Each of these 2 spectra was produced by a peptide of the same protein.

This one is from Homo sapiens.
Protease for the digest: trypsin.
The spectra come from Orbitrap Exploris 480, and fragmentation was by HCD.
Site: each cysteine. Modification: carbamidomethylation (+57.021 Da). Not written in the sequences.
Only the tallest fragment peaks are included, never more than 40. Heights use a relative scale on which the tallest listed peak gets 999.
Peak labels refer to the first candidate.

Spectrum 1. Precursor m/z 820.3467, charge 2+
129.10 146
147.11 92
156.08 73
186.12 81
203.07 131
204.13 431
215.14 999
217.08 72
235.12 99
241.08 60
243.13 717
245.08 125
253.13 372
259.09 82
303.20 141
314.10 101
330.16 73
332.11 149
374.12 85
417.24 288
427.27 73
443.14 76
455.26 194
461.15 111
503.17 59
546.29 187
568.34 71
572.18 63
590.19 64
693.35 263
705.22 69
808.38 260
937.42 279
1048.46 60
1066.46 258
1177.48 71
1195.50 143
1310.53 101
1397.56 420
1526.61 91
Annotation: 147.11 = y1 +K | 204.13 = y2 +G | 303.20 = y3 +V | 417.24 = y4 +N | 546.29 = y5 +E | 693.35 = y6 +F | 808.38 = y7 +D | 937.42 = y8 +E | 1066.46 = y9 +E | 1195.50 = y10 +E | 1310.53 = y11 +D | 1397.56 = y12 +S | 1526.61 = y13 +E | 243.13 = b2 +IE | 330.16 = b3 +S | 129.10 = y1-H2O | 186.12 = y2-H2O | 1048.46 = y9-H2O | 215.14 = a2 | 203.07 = int SD | 217.08 = int ES | 241.08 = int EE-H2O | 245.08 = int DE | 259.09 = int EE | 314.10 = int ESD-H2O | 332.11 = int ESD | 374.12 = int DEE | 461.15 = int ESDE
Plausible peptides:
1. IESDEEEDFENVGK (secure, 99%)

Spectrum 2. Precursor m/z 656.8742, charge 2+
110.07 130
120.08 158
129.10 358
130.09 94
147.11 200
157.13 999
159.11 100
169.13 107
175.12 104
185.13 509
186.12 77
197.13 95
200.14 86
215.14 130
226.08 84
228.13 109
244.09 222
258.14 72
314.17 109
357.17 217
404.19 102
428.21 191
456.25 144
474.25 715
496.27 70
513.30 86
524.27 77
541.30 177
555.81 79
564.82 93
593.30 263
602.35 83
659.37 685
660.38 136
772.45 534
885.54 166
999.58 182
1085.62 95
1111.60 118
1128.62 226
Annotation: 147.11 = y1 +K | 474.25 = y4 +PTE | 602.35 = y5 +K | 659.37 = y6 +G | 772.45 = y7 +I | 885.54 = y8 +L | 999.58 = y9 +N | 1128.62 = y10 +E | 564.82 = y10++ | 185.13 = b2 +AI | 314.17 = b3 +E | 428.21 = b4 +N | 541.30 = b5 +L | 129.10 = y1-H2O | 130.09 = y1-NH3 | 258.14 = y2-H2O | 456.25 = y4-H2O | 1111.60 = y10-NH3 | 555.81 = y10-H2O++ | 524.27 = b5-NH3 | 157.13 = a2 | 513.30 = a5 | 186.12 = int GK | 200.14 = int NL-CO | 226.08 = int EN-H2O | 228.13 = int NL | 244.09 = int EN | 357.17 = int IEN
Plausible peptides:
1. AIENLIGKPTEK (secure, 99%)

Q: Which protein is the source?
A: Remodeling and spacing factor 1 (RSF1, Q96T23).

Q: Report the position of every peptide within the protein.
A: IESDEEEDFENVGK (1343-1356), AIENLIGKPTEK (1379-1390).

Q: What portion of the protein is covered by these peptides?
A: Residues covered: 26; residues in the protein: 1441; coverage: 2%.